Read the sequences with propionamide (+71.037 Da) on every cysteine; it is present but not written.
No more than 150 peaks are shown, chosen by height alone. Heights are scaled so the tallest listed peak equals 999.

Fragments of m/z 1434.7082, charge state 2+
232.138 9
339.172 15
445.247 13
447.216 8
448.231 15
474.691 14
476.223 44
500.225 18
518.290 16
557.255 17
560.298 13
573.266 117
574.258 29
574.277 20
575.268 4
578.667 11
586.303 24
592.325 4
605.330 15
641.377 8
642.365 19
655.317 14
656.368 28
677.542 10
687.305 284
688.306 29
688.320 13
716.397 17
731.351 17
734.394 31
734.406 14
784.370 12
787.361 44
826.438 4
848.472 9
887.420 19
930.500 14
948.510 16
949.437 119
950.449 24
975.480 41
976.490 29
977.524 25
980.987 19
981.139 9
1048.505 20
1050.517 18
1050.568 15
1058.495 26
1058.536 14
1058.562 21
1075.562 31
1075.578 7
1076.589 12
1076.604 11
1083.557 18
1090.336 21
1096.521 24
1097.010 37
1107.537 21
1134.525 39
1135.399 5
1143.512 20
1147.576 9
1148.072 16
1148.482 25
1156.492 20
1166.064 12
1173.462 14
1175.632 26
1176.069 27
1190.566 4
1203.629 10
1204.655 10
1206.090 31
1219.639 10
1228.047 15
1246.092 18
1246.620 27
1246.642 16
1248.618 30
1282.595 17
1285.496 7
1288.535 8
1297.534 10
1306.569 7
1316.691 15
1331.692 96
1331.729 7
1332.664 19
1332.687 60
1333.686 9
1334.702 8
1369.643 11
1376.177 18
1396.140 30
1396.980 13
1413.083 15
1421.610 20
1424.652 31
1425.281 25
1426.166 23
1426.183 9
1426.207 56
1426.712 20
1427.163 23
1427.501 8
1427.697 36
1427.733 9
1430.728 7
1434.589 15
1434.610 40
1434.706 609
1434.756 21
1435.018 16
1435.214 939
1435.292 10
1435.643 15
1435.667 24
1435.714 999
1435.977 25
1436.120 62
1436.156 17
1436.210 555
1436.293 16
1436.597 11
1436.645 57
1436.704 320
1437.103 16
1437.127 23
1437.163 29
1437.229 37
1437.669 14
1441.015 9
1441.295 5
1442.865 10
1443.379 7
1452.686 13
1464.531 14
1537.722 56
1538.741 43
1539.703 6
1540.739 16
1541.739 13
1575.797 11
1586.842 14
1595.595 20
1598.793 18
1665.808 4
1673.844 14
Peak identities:
- y2 +GR, 232.138
- y5 +PED, 573.266
- y6 +N, 687.305
- y8 +YV, 949.437
- y9 +V, 1048.505
- y11 +SF, 1282.595
- y12 +S, 1369.643
- y14 +PA, 1537.722
- y16 +GA, 1665.808
- y21(2+), 1096.521
- y24(2+) +SIV, 1246.092
- b7, 734.406
- b10 +NQV, 1075.562
- b11 +Q, 1203.629
- b13 +GA, 1331.692
- b16 +PAS, 1586.842
- b17 +S, 1673.844
- b4-H2O, 447.216
- b5-H2O, 560.298
- b7-H2O, 716.397
- b10-NH3, 1058.562
- a11, 1175.632
- parent-NH3(2+), 1426.207
- parent(2+), 1434.706
- y6 13C, 688.306
- y8 13C, 950.449
- b13 13C, 1332.687
- b13 13C2, 1333.686
- parent-NH3(2+) 13C, 1426.712
- parent(2+) 13C, 1435.214
Proposed peptide: LTYSIVGNQVQGAPASSFVYVNPEDGR
Probability correct: 99%
Other contenders: none in contention
Modified residues: none
Theoretical neutral mass: 2867.4090 Da
Mass error: -2.5 ppm
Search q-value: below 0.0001
Source protein: Protocadherin gamma-C5 (PCDHGC5, Q9Y5F6)
Residues: 489-515
Protein's organism: Homo sapiens
Precursor neutral mass: 2867.402 Da
Order taken from the database: L1-Y3, S4-V6, N8-V10, G12-A13, P14-A15, Y20-V21, P23-D25, G26-R27

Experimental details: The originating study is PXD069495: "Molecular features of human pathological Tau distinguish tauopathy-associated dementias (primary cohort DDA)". Derived from Homo sapiens. Conditions of this sample: material: cerebral cortex; clinical group: chronic traumatic encephalopathy; extract: sarkosyl-insoluble fraction. Peptides were produced with trypsin as the protease. The instrument used was timsTOF Pro.